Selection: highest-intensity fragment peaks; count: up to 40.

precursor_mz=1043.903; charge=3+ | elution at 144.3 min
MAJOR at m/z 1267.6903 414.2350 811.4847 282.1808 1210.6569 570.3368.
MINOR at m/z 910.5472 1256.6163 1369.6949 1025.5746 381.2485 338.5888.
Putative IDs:
* AGGLSDADVAALSGALPLAVLGGGADVGAIRPGAGI (90%)
Matched intensity: 73%
Peak identities:
282.18  int. ALP
381.25  int. PLAV
414.24  y_5
570.34  y_6
811.48  y_9
910.55  y_10
1025.57  y_11
1210.66  y_14
1256.62  b_15
1369.69  b_16

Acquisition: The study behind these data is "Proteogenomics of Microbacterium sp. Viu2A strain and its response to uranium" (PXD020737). Taxon: Microbacterium sp. Experimental condition: strain: Viu2A. The peptides come from proteins digested with trypsin. Instrument = Q Exactive HF.